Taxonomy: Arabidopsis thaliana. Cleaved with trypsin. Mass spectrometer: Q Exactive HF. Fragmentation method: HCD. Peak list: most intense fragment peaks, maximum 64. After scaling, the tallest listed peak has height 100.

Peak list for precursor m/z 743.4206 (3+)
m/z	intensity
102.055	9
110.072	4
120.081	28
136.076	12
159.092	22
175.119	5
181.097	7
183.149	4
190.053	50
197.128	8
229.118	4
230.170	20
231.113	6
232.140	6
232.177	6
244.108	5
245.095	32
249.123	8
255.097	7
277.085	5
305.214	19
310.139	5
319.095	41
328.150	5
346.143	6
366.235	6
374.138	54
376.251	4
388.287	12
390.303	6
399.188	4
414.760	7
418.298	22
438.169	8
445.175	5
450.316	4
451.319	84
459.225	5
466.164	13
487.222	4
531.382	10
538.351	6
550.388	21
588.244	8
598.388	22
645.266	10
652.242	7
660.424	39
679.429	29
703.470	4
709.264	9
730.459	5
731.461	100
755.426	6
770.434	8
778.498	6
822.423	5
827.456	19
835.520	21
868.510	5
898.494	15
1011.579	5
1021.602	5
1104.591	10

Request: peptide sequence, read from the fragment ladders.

Precursor m/z = 743.4206, charge = 3+, neutral mass = 2227.240 Da.

y-ion series, C-terminus onward, starting at 19.018 (water plus a proton):
y1 451.319: +432.301 = K(+304.21)
y2 598.388: +147.069 = F
y4 770.434: +172.046 = maybe D + G; order not shown
y5 827.456: +57.022 = G
y6 898.494: +71.038 = A
y7 1011.579: +113.085 = L/I
From the end of the y ladder to the whole peptide (MH+): 1216.67 = a gap, not read here

b-ion ladder, read starting at the N-terminus, from a single proton (1.007):
b1 418.298: +417.291 = L/I with the terminal +304.21
b2 531.382: +113.084 = L/I
b3 660.424: +129.042 = E
b4 731.461: +71.037 = A
b? 1104.591: +373.130 = a gap, not read here

Joining the ladders at b 1104.591 and y 1011.579: 113.08 = L/I

The steps fix (+304.21)-LLEA{373.130}LLAG{172.046}FK(+304.21), where a mass stands for residues that they leave open. Each L may be isoleucine.

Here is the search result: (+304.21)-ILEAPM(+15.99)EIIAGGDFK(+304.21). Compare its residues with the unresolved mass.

- PM(+15.99)E: calculated 373.131, observed 373.130
- GD: calculated 172.048, observed 172.046
Its calculated mass is 2227.242 Da, and the precursor gives 2227.240.

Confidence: 0.99
Labelled peaks:
451.32 y1
598.39 y2
770.43 y4
827.46 y5
898.49 y6
1011.58 y7
418.30 b1
531.38 b2
660.42 b3
731.46 b4
1104.59 b7
390.30 a1
703.47 a4
374.14 internal PM(+15.99)E
445.18 internal EAPM(+15.99)
487.22 internal PM(+15.99)EI
102.06 Imm-E
120.08 Imm-F
305.21 intact tag